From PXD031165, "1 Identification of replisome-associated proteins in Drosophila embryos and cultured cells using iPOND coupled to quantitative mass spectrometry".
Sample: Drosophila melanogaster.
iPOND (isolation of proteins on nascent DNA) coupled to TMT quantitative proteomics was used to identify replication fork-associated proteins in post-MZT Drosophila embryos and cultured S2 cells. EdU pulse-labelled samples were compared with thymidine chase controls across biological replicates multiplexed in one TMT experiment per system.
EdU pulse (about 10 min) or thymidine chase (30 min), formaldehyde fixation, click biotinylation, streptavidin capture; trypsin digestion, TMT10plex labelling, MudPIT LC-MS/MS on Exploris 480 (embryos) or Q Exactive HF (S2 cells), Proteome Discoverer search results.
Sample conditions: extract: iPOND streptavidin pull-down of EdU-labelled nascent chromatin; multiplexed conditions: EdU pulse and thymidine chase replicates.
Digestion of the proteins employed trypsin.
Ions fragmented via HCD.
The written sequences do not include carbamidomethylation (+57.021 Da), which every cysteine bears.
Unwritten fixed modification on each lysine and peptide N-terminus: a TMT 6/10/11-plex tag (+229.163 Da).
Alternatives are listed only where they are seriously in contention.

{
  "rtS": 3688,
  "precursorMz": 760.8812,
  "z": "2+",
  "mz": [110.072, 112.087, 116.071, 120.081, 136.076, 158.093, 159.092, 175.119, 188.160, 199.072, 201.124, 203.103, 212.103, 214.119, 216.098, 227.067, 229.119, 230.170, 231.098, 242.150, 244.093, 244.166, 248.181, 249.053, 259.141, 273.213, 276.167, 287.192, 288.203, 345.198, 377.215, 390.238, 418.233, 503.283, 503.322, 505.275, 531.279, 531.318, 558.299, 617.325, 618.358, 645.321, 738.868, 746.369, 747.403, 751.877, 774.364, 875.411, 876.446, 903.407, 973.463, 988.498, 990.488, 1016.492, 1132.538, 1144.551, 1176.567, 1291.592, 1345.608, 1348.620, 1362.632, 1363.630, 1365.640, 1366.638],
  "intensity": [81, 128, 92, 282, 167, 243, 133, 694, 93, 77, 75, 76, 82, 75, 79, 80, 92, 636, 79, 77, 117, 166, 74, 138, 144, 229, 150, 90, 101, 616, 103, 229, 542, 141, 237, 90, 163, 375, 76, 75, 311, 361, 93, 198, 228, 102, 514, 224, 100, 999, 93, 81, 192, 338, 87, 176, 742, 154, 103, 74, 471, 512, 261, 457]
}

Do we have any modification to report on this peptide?
No.

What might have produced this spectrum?
1. DWNEELQTTR - confident, 99%

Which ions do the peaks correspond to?
112.087 -> immonium R-NH3 | 158.093 -> y1-NH3 | 159.092 -> immonium W | 175.119 -> y1 | 203.103 -> internal TT | 216.098 -> internal NE-CO | 230.170 -> whole tag | 242.150 -> internal LQ | 244.093 -> internal NE | 259.141 -> y2-NH3 | 276.167 -> y2 | 345.198 -> b1 | 377.215 -> y3 | 503.283 -> a2 | 505.275 -> y4 | 531.279 -> b2 | 617.325 -> a3 | 618.358 -> y5 | 645.321 -> b3 | 746.369 -> a4 | 747.403 -> y6 | 751.877 -> parent-H2O^2 | 774.364 -> b4 | 875.411 -> a5 | 876.446 -> y7 | 903.407 -> b5 | 973.463 -> y8-NH3 | 988.498 -> a6 | 990.488 -> y8 | 1016.492 -> b6 | 1144.551 -> b7 | 1176.567 -> y9

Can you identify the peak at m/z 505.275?
The peak at m/z 505.275 is y4: the last 4 residues (QTTR), charge 1+.

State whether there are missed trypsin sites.
The peptide contains none.

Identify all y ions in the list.
y1, y2, y3, y4, y5, y6, y7, y8 and y9.